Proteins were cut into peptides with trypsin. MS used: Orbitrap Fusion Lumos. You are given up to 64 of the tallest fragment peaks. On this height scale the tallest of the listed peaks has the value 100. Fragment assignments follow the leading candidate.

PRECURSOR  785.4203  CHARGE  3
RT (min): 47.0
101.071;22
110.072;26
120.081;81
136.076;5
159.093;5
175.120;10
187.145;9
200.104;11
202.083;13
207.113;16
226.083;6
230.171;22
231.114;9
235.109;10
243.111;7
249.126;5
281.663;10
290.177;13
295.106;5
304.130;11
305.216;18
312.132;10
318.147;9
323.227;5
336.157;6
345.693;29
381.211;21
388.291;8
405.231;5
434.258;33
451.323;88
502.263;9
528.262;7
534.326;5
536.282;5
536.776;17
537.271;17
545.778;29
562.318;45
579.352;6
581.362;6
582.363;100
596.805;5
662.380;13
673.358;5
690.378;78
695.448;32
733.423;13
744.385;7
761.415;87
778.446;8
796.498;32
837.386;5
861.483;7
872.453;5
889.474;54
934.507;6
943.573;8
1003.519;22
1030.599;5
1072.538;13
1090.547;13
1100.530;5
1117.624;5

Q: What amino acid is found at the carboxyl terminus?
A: Lysine, i.e. K.

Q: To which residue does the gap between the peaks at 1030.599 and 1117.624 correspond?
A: gap=87.025; residue=serine (S); residue mass=87.032

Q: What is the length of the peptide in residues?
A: 15 amino acid residues.

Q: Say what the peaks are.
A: 451.32: y1 | 582.36: y2 | 695.45: y3 | 796.50: y4 | 943.57: y5 | 1030.60: y6 | 1117.62: y7 | 434.26: b1 | 562.32: b2 | 690.38: b3 | 761.42: b4 | 889.47: b5 | 1003.52: b6 | 1090.55: b7 | 744.39: b4-17 | 872.45: b5-17 | 1072.54: b7-18 | 534.33: a2 | 662.38: a3 | 733.42: a4 | 861.48: a5 | 200.10: int QA | 202.08: int NS | 207.11: int SF-28 | 231.11: int FT-18 | 235.11: int SF | 243.11: int QN | 249.13: int FT | 318.15: int SFT-18 | 336.16: int SFT | 101.07: immonium Q | 120.08: immonium F | 305.22: intact tag

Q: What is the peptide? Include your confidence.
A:
1. (tmtpro)-EQQAQNSFSSFTLMK(tmtpro)	0.99

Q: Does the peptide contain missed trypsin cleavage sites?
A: None present.

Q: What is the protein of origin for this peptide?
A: N-acetyl-D-glucosamine kinase (Nagk, Q9QZ08), residues 292 to 306.

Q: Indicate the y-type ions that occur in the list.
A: y1, y2, y3, y4, y5, y6 and y7.